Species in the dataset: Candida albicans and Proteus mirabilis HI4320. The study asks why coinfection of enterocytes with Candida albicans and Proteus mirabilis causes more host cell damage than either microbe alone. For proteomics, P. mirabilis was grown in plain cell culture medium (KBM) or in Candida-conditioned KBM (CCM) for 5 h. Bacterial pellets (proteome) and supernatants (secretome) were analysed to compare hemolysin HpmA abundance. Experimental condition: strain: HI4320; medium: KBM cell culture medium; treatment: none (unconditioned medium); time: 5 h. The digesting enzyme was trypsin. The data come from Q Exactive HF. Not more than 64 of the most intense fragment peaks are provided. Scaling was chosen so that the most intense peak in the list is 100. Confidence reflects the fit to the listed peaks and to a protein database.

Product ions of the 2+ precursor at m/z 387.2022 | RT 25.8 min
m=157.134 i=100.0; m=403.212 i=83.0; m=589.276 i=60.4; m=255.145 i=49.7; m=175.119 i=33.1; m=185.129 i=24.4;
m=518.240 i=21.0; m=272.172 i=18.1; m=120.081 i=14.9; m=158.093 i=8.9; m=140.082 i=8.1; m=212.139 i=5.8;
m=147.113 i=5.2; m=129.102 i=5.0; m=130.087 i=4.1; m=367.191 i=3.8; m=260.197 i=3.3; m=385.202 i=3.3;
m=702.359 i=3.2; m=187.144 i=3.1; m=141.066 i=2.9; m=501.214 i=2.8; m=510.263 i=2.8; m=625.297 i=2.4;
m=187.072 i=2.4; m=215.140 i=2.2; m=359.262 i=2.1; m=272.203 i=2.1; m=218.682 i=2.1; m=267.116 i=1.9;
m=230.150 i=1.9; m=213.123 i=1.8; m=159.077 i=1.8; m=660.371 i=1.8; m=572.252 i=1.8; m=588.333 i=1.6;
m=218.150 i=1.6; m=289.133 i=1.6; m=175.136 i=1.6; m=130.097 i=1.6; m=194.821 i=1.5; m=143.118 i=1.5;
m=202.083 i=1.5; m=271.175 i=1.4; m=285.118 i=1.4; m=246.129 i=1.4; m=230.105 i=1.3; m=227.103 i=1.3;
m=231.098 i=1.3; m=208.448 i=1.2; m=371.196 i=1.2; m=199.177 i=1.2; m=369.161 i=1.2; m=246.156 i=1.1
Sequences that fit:
1) ALADMPR [99%]
Molecular formula: C32H56N10O10S
Backbone bonds with an ion: 6 of 6
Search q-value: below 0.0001
Order not fixed by the main ion series: none
Annotation: 157.134: a2, 403.212: y3, 589.276: y5, 255.145: y2-NH3, 175.119: y1, 185.129: b2, 518.240: y4, 272.172: y2, 158.093: y1-NH3, 385.202: y3-H2O, 702.359: y6, 501.214: y4-NH3, 187.072: int AD, 159.077: int AD-CO, 572.252: y5-NH3, 371.196: b4